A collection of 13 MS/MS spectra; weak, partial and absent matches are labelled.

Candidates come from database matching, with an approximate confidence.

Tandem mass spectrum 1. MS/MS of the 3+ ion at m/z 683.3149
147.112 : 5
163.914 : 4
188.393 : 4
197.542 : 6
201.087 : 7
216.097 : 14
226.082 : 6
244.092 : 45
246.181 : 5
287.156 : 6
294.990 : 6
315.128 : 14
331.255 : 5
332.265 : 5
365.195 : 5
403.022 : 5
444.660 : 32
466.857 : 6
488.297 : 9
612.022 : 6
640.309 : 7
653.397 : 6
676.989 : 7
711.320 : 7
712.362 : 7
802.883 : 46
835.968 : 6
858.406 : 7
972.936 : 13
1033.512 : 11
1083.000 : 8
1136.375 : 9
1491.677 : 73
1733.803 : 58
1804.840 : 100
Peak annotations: y1 147.112, y2 246.181, y9 1033.512, y13 1491.677, y14++ 802.883, y15 1733.803, y16 1804.840, b2 244.092, b3 315.128, y15-H2O++ 858.406, b2-H2O 226.082, a2 216.097, internal-EA 201.087
First choice: NEAELAEEEETNKGEEVK, probability 90%
Mods: none | Calculated mass: 2046.9229 Da | Backbone bonds with an ion: 7 of 17

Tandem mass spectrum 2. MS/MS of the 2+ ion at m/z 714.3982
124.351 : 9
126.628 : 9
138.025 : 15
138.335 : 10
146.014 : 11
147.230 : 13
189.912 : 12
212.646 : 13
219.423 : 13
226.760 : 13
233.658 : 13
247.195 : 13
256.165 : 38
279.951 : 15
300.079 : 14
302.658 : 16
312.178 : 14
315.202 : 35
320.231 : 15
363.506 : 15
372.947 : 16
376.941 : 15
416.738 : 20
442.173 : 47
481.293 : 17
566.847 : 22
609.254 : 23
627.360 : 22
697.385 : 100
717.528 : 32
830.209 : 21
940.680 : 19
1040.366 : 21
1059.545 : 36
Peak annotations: y3 315.202, y7 697.385, y10 1059.545, b3 256.165
First choice: VVGLSFQPGLDPAK, probability 90%
Mods: none | Calculated mass: 1426.7820 Da | Backbone bonds with an ion: 4 of 13

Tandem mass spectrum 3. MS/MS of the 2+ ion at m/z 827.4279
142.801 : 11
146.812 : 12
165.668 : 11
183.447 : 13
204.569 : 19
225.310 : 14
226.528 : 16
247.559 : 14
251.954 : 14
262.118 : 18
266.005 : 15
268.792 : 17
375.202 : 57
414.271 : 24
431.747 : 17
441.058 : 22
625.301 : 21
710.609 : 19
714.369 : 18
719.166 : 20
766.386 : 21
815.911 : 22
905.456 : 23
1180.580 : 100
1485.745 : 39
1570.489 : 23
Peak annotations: y9 905.456, y11 1180.580, b2 262.118, b3 375.202
First choice: NFLVFQGDVESIASK, probability 90%
Mods: none | Calculated mass: 1652.8410 Da | Backbone bonds with an ion: 4 of 14

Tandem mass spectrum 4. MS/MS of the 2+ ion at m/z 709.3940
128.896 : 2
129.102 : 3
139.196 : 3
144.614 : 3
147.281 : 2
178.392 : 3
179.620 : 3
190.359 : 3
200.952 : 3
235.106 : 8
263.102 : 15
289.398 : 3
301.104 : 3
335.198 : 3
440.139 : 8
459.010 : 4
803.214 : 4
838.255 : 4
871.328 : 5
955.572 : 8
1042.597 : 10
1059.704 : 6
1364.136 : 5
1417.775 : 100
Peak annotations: y9 955.572, y10 1042.597, b2 263.102, y1-H2O 129.102, a2 235.106, precursor 1417.775
First choice: DFLSQGVRPSALK, probability 90%
Mods: none | Calculated mass: 1416.7725 Da | Backbone bonds with an ion: 3 of 12

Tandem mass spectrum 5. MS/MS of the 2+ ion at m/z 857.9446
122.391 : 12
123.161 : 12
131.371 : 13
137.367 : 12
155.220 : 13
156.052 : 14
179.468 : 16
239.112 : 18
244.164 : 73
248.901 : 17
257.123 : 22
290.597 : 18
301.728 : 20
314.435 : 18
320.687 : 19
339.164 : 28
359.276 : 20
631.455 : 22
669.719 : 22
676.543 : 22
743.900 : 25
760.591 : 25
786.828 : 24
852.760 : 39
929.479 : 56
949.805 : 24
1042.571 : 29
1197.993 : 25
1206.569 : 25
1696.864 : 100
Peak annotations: y2 244.164, y8 929.479, y9 1042.571, b2 257.123, b2-H2O 239.112, b3-NH3 339.164
First choice: QQVESTLAMQNLQPK, probability 90%
Mods: none | Calculated mass: 1713.8720 Da | Backbone bonds with an ion: 4 of 14

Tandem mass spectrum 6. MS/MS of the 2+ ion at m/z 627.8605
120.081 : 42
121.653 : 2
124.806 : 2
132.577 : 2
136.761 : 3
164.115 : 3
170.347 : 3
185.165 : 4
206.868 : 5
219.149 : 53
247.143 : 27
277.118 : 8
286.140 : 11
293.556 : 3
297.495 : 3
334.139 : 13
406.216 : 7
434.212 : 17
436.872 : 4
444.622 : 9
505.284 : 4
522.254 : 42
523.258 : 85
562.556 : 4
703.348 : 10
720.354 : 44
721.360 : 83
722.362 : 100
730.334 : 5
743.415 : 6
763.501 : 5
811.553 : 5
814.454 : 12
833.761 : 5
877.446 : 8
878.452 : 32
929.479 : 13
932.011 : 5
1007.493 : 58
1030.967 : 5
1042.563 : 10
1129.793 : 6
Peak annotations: y7 743.415, y8 814.454, y9 929.479, y10 1042.563, a2 185.165
First choice: VILDAGVNANIR, probability 90%
Mods: none | Calculated mass: 1253.7092 Da | Backbone bonds with an ion: 4 of 11

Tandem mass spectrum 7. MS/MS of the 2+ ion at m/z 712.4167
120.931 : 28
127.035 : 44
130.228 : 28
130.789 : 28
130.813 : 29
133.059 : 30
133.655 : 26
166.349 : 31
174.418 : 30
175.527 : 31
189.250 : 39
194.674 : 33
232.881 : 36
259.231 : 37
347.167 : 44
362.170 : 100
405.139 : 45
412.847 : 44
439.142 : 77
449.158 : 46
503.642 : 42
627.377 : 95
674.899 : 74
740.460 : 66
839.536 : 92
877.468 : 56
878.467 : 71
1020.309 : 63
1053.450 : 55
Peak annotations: y5 627.377, y6 740.460, y7 839.536, b9-NH3 877.468
First choice: QGSAQIVLPLELR, probability 90%
Mods: none | Calculated mass: 1422.8195 Da | Backbone bonds with an ion: 3 of 12

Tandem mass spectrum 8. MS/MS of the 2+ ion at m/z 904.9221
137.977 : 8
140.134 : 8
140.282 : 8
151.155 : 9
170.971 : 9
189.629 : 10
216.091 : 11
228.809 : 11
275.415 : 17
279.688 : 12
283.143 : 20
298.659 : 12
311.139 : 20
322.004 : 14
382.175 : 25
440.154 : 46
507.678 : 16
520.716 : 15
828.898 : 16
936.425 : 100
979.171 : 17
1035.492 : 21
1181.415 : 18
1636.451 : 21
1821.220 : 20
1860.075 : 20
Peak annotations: y10 936.425, y11 1035.492, b2 311.139, b3 382.175, a2 283.143
First choice: FYAAASYVGLDGSDSSAK, probability 60%

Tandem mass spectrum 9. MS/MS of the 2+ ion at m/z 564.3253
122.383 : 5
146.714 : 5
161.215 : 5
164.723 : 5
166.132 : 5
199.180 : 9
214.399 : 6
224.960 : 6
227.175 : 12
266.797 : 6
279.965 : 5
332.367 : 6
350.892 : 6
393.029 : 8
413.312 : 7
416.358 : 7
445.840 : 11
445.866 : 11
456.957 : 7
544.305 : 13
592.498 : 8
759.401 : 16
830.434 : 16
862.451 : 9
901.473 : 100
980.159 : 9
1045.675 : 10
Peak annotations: y5 544.305, y7 759.401, y8 830.434, y9 901.473, b2 227.175, a2 199.180
First choice: LLAATNPTAQK, probability 90%
Mods: none | Calculated mass: 1126.6346 Da | Backbone bonds with an ion: 4 of 10

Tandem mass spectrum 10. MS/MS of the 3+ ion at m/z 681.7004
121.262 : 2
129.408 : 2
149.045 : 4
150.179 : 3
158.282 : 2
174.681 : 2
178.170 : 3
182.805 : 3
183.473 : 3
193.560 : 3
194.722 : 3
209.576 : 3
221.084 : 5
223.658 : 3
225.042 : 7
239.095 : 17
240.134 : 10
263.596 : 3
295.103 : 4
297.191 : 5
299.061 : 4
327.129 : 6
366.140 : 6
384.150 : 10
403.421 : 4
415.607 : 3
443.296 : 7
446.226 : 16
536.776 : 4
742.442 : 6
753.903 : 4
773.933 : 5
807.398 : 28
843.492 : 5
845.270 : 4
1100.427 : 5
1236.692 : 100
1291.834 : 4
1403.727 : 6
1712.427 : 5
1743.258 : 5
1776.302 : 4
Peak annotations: y4 443.296, y7 742.442, y8 843.492, y12 1236.692, y16++ 773.933, b5 384.150, b10 807.398, b5-H2O 366.140, internal-PAA 240.134, internal-PAK 297.191, internal-PGGD 327.129
First choice: GPGGDIPAAAPPAQTAEVPAKK, probability 90%
Mods: none | Calculated mass: 2042.0797 Da | Backbone bonds with an ion: 6 of 21

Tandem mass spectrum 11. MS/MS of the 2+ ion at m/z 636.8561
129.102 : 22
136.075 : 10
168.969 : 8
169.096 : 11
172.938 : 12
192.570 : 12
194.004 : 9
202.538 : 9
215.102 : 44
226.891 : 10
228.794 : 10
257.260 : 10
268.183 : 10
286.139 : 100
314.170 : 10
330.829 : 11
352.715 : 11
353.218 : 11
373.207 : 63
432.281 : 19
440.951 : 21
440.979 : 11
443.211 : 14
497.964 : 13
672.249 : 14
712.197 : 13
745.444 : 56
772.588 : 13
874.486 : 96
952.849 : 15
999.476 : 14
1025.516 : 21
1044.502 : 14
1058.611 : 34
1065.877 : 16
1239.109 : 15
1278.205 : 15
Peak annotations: y4 432.281, y7 745.444, y8 874.486, y10 1058.611, b2 215.102, b3 286.139, y1-H2O 129.102, internal-ALE 314.170, internal-LEAE 443.211
First choice: VDALEAELIATK, probability 90%
Mods: none | Calculated mass: 1271.6973 Da | Backbone bonds with an ion: 5 of 11

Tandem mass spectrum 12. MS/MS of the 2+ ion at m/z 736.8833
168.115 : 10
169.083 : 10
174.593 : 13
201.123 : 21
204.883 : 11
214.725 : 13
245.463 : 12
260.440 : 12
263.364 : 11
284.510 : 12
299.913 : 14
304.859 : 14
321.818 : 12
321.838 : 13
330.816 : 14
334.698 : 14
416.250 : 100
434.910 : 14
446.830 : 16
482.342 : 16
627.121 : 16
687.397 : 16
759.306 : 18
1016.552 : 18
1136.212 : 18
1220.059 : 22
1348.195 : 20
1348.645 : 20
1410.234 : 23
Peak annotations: y4 416.250, y7 687.397, y11 1016.552, a2 201.123
First choice: EVDLGGQSATVPATK, probability 60%

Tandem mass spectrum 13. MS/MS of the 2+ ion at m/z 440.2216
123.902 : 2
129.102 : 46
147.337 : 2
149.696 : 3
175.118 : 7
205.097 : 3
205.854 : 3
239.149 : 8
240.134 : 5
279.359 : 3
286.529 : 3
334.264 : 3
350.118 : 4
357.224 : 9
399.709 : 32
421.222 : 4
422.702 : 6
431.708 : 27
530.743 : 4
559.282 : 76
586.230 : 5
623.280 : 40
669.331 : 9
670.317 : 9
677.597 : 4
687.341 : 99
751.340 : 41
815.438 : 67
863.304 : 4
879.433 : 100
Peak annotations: y1 175.118, y3 421.222, y5 623.280, y6 751.340, y3-CH4SO 357.224, y5-CH4SO 559.282, y6-CH4SO 687.341, b2-H2O 239.149, b2-NH3 240.134, precursor-NH3++ 431.708, precursor 879.433
First choice: KQSDVM[Oxidation]R, probability 99%
Mods: oxidation on M6 | Calculated mass: 878.4280 Da | Backbone bonds with an ion: 4 of 6

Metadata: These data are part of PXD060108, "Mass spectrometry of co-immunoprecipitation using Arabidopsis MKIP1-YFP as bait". The sample under study is from Arabidopsis thaliana. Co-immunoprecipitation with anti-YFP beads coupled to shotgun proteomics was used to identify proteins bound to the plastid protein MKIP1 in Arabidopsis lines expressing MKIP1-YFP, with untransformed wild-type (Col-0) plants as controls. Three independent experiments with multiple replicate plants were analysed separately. Soluble leaf proteins immunoprecipitated with anti-YFP µMACS beads; TCA precipitation, microwave trypsin digestion, optional Phoenix cleanup; nanoAcquity C18 90-min gradient, Q Exactive DDA top12 HCD; MaxQuant. Protein cleavage by trypsin. Data were collected on Q Exactive. Fragments with a clear isotope pattern were recalculated as singly charged ions.